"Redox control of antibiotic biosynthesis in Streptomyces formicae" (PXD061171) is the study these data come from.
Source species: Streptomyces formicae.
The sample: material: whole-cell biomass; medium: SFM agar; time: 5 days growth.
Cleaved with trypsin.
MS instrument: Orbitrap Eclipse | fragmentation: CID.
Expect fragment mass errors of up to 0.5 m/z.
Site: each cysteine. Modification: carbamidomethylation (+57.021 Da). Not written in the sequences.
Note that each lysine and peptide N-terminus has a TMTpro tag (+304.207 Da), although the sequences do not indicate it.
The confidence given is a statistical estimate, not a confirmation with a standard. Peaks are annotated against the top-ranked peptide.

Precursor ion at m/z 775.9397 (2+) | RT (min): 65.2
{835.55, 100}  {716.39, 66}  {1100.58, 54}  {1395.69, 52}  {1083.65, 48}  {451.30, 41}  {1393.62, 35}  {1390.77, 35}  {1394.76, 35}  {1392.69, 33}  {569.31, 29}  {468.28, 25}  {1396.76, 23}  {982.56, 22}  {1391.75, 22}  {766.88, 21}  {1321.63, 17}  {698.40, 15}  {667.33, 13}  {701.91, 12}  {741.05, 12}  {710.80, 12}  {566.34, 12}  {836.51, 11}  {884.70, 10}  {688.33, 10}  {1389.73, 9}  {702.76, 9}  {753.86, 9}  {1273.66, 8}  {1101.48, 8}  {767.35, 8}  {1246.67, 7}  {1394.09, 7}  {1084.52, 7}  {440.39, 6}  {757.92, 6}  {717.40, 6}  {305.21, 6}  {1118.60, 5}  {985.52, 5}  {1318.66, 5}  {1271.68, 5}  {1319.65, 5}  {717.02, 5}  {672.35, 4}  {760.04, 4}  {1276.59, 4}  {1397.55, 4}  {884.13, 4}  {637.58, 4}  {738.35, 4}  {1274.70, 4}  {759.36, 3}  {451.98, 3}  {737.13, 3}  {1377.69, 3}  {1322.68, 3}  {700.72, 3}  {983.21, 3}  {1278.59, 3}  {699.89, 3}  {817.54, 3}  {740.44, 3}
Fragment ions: y1+ (451.30), y2+ (566.34), y3+ (667.33), y4+ (738.35), y5+ (835.55), y6+ (982.56), y7+ (1083.65), b1+ (468.28), b2+ (569.31), b3+ (716.39), b6+ (985.52), b7+ (1100.58), y5-H2O+ (817.54), b3-H2O+ (698.40), a1+ (440.39), a3+ (688.33), precursor-H2O++ (766.88), y5+ 13C (836.51), y7+ 13C (1084.52), b7+ 13C (1101.48)
Top candidate: YTFPATDK (0.99)
Mods: only the fixed ones
Molecular formula: C60[13C]14H113N11[15N]4O20
Calculated mass: 1549.8637 Da
Error: +0.7 ppm
Matched intensity: 52%
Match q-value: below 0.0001
From protein: Alpha-1,2-mannosidase (KY5_7375, A0A291QLQ2)
Residues: 160-167
Neutral mass: 1549.865 Da